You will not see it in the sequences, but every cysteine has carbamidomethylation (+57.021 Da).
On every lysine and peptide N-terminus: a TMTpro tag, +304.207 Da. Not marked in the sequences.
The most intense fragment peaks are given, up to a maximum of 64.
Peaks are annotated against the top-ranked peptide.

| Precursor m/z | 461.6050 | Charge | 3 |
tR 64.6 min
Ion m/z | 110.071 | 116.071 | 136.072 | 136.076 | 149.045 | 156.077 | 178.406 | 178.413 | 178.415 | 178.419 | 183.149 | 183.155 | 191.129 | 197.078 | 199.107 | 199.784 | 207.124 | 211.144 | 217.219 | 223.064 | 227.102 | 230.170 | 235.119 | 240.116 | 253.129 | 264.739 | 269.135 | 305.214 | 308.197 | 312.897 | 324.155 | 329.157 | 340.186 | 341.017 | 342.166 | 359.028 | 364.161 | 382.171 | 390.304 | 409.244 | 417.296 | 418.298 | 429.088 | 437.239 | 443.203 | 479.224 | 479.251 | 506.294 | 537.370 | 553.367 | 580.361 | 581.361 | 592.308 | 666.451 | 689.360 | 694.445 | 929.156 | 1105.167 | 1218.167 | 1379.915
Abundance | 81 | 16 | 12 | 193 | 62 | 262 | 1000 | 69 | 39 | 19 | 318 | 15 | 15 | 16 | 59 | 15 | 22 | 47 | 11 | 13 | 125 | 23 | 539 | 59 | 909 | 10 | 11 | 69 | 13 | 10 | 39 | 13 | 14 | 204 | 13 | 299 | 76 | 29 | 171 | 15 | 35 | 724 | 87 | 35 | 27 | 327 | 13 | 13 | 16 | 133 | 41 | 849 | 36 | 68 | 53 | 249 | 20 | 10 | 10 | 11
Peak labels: 156.08 -> y(1), 253.13 -> y(2), 382.17 -> y(3), 479.22 -> y(4), 240.12 -> y(4)²⁺, 592.31 -> y(5), 689.36 -> y(6), 418.30 -> b(1), 581.36 -> b(2), 694.45 -> b(3), 235.12 -> y(2)-H2O, 364.16 -> y(3)-H2O, 390.30 -> a(1), 553.37 -> a(2), 666.45 -> a(3), 183.15 -> int. IP-CO, 199.11 -> int. PE-CO, 211.14 -> int. IP, 227.10 -> int. PE, 308.20 -> int. PLP, 324.16 -> int. PEP, 340.19 -> int. LPE, 437.24 -> int. PLPE, 110.07 -> imm. H, 136.08 -> imm. Y, 305.21 -> tag ion
Top hit: IYIPLPEPH [0.99]
Modifications: only the fixed ones
Elemental formula: C61[13C]7H104N12[15N]2O16
Calculated mass: 1381.7930 Da
Matched intensity: 71%
Bond coverage: 8 of 8
Source protein: Vacuolar protein sorting-associated protein 4B (VPS4B, O75351)
Species: Homo sapiens
Neutral mass: 1381.793 Da
Specificity: one end was not made by the enzyme
Order taken from the database: none

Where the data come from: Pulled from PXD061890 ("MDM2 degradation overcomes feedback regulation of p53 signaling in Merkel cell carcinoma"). Taxonomy: Homo sapiens. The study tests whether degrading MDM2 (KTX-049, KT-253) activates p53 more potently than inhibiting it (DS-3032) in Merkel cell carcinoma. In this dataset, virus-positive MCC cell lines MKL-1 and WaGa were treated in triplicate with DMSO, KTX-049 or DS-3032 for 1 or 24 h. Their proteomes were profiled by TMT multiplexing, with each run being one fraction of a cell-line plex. Protease used: trypsin. Instrument: Orbitrap Fusion Lumos, HCD.